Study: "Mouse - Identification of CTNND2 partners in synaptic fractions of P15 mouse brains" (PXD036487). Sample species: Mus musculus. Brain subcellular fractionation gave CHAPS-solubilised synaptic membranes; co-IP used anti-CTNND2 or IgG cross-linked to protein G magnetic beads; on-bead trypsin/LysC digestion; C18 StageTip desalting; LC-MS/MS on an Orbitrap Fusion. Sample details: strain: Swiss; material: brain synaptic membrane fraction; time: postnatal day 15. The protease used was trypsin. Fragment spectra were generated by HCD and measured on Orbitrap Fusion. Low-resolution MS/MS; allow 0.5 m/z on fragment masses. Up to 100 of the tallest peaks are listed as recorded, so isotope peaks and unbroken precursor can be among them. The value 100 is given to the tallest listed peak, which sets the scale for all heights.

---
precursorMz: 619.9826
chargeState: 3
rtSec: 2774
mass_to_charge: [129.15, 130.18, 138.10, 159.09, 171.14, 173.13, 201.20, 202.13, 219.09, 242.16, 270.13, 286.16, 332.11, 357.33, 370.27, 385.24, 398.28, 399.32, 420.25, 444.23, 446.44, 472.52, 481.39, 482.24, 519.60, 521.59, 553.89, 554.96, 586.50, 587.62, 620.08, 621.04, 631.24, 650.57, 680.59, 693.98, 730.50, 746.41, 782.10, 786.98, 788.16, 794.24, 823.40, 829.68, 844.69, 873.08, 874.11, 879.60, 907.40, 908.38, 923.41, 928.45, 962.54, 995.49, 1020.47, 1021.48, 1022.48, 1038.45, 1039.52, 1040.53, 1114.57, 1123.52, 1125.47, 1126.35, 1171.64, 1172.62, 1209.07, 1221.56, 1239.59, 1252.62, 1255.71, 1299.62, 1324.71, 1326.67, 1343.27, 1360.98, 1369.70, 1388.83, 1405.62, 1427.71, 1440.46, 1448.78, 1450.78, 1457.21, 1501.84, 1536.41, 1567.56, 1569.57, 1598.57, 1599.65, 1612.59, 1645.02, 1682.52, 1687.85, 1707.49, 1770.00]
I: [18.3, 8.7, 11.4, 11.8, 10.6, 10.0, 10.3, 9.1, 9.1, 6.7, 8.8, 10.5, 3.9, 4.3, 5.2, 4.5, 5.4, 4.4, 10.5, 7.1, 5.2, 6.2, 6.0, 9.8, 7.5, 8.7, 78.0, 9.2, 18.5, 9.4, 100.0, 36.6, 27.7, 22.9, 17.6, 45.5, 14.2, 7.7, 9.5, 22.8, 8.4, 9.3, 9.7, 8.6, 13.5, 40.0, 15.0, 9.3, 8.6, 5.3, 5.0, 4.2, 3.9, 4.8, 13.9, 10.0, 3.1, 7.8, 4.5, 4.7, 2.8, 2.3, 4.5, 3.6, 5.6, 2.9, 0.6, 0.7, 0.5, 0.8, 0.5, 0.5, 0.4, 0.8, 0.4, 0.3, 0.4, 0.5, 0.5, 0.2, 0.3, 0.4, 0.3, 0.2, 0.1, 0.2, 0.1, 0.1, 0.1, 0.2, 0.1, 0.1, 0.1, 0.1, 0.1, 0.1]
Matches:
1) LGDWSGAPSLKDPGATGTK [99%]
Modifications: none | Molecular formula: C81H128N22O28 | Explained intensity: 31% | Bonds covered: 9 of 18 | From protein: KICSTOR complex protein SZT2 (Szt2, A2A9C3) | Organism: Mus musculus | Measured neutral mass: 1856.926 Da
Marked peaks: y1-H2O (129.15) | imm. W (159.09) | b2 (171.14) | b3 (286.16) | a4 (444.23) | y12²⁺ (586.50) | y7 (631.24) | y14²⁺ (650.57) | y15²⁺ (693.98) | y8 (746.41) | y16²⁺ (786.98) | y17²⁺ (844.69) | y18²⁺ (873.08) | y12 (1171.64) | y12+i (1172.62) | y14 (1299.62) | b13 (1324.71) | y17 (1687.85)